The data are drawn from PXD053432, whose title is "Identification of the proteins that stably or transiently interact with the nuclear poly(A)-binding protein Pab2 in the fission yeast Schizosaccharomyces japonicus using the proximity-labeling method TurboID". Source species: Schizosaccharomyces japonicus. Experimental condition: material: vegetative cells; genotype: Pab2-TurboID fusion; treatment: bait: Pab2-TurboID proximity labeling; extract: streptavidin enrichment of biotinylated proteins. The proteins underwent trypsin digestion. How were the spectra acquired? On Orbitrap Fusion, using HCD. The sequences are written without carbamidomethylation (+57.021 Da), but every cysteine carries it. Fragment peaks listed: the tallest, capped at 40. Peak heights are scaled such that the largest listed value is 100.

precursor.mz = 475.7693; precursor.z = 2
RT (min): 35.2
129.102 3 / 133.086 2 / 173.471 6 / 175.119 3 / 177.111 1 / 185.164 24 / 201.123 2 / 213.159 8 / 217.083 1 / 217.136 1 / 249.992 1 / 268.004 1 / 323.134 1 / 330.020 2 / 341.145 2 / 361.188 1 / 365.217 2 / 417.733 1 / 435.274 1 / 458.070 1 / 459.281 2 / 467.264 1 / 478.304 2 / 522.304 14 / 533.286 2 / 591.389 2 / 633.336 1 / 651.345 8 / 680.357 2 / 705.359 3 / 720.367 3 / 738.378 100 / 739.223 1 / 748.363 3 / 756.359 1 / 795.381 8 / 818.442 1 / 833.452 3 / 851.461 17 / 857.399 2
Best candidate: VLSESFIR (almost certain)
Mods: none | Calculated mass: 949.5233 Da | Precursor error: +0.8 ppm | Explained intensity: 77% | Bond coverage: 6 of 7 | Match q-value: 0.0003 | Protein: mRNA cleavage and polyadenylation specificity factor complex associated protein (ppn1, B6K4E4) | Precursor neutral mass: 949.524 Da
Peak assignments: 738.378 y6, 185.164 a2, 851.461 y7, 522.304 y4, 651.345 y5, 213.159 b2, 720.367 y6-H2O, 833.452 y7-H2O, 175.119 y1, 201.123 int. LS, 435.274 y3, 633.336 y5-H2O, 217.083 int. SE